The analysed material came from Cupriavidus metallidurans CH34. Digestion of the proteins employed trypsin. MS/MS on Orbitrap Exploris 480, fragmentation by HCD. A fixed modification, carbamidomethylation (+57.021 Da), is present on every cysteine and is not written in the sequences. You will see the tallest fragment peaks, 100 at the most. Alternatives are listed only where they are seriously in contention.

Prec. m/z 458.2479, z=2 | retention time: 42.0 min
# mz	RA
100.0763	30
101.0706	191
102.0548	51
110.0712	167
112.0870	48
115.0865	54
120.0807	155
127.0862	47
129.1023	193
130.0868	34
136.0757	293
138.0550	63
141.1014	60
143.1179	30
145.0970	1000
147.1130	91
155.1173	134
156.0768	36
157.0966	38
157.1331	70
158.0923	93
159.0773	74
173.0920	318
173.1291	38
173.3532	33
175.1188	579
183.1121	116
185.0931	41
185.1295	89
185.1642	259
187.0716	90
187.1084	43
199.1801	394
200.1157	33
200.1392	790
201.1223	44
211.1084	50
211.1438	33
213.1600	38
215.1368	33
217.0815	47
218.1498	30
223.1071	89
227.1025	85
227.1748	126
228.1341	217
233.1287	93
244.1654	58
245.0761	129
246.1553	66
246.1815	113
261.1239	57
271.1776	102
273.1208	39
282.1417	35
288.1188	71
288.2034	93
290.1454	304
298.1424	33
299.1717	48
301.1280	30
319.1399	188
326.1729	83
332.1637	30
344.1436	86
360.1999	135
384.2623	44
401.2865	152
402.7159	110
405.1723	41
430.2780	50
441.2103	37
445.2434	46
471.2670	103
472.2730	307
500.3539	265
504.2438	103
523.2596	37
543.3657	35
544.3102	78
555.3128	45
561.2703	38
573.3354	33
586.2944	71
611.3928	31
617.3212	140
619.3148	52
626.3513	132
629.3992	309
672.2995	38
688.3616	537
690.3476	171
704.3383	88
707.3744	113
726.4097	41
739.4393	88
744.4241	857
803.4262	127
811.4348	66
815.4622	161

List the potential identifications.
NIAIVDDR
Reliability: 0.99

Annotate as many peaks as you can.
  200.1392 a2
  175.1188 y1
  688.3616 y6
  290.1454 y2
  228.1341 b2
  617.3212 y5
  626.3513 b6
  504.2438 y4
  271.1776 a3
  158.0923 y1-NH3
  211.1084 b2-NH3
  112.0870 R-NH3 immonium
  299.1717 b3
  405.1723 y3
  273.1208 y2-NH3
  282.1417 b3-NH3
Probable co-eluting peptide: TADEVILR/2 at m/z 458.76, with b2 173.0920, b3 288.1188, y2 288.2034, y3 401.2865, y4 500.3539, y5 629.3992, y6 744.4241, y7 815.4622